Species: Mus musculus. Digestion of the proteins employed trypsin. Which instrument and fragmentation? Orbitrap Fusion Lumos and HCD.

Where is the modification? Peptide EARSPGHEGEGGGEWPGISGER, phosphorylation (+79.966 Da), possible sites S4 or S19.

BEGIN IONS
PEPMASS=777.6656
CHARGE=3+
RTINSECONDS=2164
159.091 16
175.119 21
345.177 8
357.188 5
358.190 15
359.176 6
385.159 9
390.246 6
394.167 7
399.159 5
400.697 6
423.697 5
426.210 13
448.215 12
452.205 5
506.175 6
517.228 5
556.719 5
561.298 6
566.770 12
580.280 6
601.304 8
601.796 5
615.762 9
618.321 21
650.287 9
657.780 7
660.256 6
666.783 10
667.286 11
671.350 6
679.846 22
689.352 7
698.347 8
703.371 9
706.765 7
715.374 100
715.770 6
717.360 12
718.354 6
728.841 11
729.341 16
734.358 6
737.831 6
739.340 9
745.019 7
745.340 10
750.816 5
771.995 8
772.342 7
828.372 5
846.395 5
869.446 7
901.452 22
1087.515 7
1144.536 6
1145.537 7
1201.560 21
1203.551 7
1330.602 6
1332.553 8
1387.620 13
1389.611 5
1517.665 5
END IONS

Position of the modification: S4. Written out: EARS(ph)PGHEGEGGGEWPGISGER. y6 at 618.321, y7 at 715.374 and y8 at 901.452: consistent with S4, not with S19.

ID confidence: almost certain, 99%
What each peak is:
| m/z | ion |
|---|---|
| 159.091 | imm. W |
| 175.119 | y1 |
| 357.188 | b3 |
| 358.190 | y7^2+ |
| 359.176 | b7-H3PO4^2+ |
| 399.159 | b7-H2O^2+ |
| 423.697 | b8-H3PO4^2+ |
| 426.210 | b4-H3PO4 |
| 448.215 | y4 |
| 452.205 | b9-H3PO4^2+ |
| 506.175 | b4-H2O |
| 561.298 | y5 |
| 580.280 | b6-H3PO4 |
| 618.321 | y6 |
| 660.256 | b6-H2O |
| 666.783 | b14-H3PO4^2+ |
| 667.286 | b14-H3PO4^2+ M+1 |
| 698.347 | y7-NH3 |
| 706.765 | b14-H2O^2+ |
| 715.374 | y7 |
| 715.770 | b14^2+ |
| 771.995 | precursor-NH3^3+ |
| 901.452 | y8 |
| 1087.515 | y10 |
| 1144.536 | y11 |
| 1145.537 | y11 M+1 |
| 1201.560 | y12 |
| 1330.602 | y13 |
| 1332.553 | b14-H3PO4 |
| 1387.620 | y14 |